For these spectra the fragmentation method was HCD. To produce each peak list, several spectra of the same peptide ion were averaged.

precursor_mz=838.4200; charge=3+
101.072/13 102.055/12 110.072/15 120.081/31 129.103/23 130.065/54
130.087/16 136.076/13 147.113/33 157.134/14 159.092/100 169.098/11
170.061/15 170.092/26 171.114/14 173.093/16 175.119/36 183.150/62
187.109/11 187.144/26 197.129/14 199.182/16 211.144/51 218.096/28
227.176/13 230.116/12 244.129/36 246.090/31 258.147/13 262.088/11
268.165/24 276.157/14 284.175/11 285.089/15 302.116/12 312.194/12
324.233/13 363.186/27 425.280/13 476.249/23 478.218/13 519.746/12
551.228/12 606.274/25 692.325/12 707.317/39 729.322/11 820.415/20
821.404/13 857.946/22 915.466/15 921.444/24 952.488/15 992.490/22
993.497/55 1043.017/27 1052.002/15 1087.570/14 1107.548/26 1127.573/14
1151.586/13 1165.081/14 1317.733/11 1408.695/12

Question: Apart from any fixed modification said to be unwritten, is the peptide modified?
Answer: Yes. Modification(s): oxidation on M6 and a sodium ion in place of a proton on D10.

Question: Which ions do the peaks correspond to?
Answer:
imm(E) 102.055
y1-H2O 129.103
y2-NH3²⁺ 130.065
y1-NH3 130.087
y1 147.113
imm(W) 159.092
y3-H2O²⁺ 173.093
a2 183.150
b2 211.144
int. TGA 230.116
y2-H2O 258.147
y2 276.157
int. PLT 312.194
b3 324.233
y3 363.186
b4 425.280
y4 478.218
y6 606.274
y7 707.317
y8 820.415
y8 isotope 821.404
y9 921.444
y10 992.490
y11-H2O 1087.570
b10 1151.586
b12 1408.695

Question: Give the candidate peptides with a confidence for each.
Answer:
* LPLTLM(ox)TLDDWALATITGADSEK with a sodium ion in place of a proton (+21.982 Da) (unlocalised) [good]
* LPLTLMTLDDW(ox)ALATITGADSEK and a sodium ion in place of a proton (+21.982 Da), position not fixed by the fragments [speculative]
Same sequence; the site is what is uncertain.

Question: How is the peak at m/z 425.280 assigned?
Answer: Peak m/z 425.280 -> b4: the first 4 residues (LPLT), charge 1+.

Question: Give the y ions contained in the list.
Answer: y1, y2, y3, y4, y6, y7, y8, y9 and y10.

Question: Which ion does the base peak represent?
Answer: That's imm(W) at m/z 159.092, in other words the immonium ion of tryptophan.

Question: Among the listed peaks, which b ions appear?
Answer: b2, b3, b4, b10 and b12.